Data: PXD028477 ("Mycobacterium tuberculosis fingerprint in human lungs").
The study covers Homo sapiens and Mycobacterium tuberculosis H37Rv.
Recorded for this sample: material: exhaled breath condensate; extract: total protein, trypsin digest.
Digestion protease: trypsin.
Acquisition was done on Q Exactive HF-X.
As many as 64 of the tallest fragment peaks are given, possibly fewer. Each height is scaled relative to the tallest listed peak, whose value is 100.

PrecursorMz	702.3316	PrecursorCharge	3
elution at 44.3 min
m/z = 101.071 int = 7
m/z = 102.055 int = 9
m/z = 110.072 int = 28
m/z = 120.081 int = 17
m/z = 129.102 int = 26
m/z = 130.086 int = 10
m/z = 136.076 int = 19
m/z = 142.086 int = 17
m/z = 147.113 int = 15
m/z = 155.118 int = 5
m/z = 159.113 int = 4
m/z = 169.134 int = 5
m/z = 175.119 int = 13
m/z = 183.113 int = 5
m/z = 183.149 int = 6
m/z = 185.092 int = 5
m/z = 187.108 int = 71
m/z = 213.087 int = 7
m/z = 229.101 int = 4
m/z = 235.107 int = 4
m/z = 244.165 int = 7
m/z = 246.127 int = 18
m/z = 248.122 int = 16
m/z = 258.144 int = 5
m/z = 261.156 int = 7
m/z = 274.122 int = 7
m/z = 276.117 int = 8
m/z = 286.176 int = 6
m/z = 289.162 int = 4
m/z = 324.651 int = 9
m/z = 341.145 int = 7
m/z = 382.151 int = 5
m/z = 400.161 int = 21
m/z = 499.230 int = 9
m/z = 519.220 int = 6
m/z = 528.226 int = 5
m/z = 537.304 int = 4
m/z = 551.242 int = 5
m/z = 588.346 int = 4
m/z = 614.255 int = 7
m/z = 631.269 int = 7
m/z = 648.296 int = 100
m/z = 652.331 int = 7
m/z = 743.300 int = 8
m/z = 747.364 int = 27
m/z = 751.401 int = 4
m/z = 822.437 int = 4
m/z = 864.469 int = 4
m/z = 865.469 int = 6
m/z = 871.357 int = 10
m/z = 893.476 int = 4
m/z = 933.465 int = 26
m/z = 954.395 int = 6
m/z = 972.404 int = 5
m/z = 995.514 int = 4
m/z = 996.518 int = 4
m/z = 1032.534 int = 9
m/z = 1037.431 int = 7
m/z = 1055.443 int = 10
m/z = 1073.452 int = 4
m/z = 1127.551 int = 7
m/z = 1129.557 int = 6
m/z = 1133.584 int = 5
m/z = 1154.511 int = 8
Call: DFHVDEQTTVK[Carboxymethyl]VPMMNR [0.75]
Observed mass: 2103.973 Da
Explained peaks:
mz,ion
101.07,imm. Q
102.06,imm. E
110.07,imm. H
120.08,imm. F
175.12,y1
229.10,internal PM
235.11,a2
286.18,internal VK[Carboxymethyl]
289.16,y2
324.65,y5^2
382.15,b3-H2O
400.16,b3
499.23,b4
528.23,b9-H2O^2
551.24,y4
614.26,b5
631.27,y5-NH3
648.30,y5
743.30,b6
747.36,y6
871.36,b7
933.47,y7
954.40,b8-H2O
972.40,b8
1032.53,y8
1055.44,b9-H2O
1073.45,b9
1133.58,y9
1154.51,b10-H2O